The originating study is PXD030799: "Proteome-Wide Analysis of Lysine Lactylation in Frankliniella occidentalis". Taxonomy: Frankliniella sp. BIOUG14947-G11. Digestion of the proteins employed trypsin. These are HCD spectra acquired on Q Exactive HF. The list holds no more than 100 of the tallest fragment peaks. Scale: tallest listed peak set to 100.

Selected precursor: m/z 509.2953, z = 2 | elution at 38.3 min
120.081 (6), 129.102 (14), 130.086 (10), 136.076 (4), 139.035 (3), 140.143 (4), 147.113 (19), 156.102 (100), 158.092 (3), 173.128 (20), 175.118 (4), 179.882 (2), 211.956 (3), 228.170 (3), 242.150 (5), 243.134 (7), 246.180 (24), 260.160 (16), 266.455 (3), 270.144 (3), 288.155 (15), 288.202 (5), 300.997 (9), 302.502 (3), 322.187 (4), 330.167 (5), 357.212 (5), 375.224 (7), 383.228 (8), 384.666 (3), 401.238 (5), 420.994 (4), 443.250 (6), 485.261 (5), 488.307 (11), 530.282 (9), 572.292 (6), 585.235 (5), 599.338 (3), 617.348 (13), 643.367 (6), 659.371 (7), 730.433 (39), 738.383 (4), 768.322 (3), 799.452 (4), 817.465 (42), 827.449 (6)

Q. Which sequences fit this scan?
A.
- K[Lactyl]SLEIEVK (confidence 0.90)

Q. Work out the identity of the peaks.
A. y1-H2O at 129.102 | y1-NH3 at 130.086 | y1 at 147.113 | a1 at 173.128 | y2-H2O at 228.170 | internal-LE at 243.134 | y2 at 246.180 | a2 at 260.160 | b2-H2O at 270.144 | b2 at 288.155 | b5 2+ at 322.187 | internal-SLE at 330.167 | y3-H2O at 357.212 | y3 at 375.224 | b3-H2O at 383.228 | b3 at 401.238 | internal-SLEI at 443.250 | internal-LEIE at 485.261 | y4 at 488.307 | b4 at 530.282 | y5-H2O at 599.338 | y5 at 617.348 | b5 at 643.367 | y6 at 730.433 | y7-H2O at 799.452 | y7 at 817.465

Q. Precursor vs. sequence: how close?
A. The calculated value is m/z 509.2950, and the resulting error is +0.7 ppm.

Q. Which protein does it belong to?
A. Paramyosin (LOC113210410, A0A9C6TY76, Frankliniella occidentalis), residues 516 to 523 (other genes whose proteins hold it: 1).